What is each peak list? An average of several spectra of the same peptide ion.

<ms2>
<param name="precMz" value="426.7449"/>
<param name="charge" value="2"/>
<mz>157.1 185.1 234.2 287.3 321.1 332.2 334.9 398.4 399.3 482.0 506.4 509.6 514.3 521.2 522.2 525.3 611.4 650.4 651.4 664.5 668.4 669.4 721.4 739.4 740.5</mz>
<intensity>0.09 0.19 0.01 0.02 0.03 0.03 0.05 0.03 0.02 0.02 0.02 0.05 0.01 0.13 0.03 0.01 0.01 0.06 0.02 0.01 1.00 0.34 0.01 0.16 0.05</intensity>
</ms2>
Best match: IAFTVSSK 0.99
Mods: none; Molecular formula: C39H65N9O12; Protein: DNA translocase FtsK (ftsK, P46889); Species: Escherichia coli; Order not shown by the fragments: T4-V5, S7-K8
Peak annotations: a2 157.1, b2 185.1, y2 234.2, y3 321.1, b3 332.2, y6(2+) 334.9, b5-H2O 514.3, y5 521.2, y5 13C 522.2, y6-H2O 650.4, y6 668.4, y6 13C 669.4, y7-H2O 721.4, y7 739.4, y7 13C 740.5

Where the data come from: Origin (species): Escherichia coli. Ion dissociation was performed by CID. MS2 resolution: low (0.5 m/z tolerance).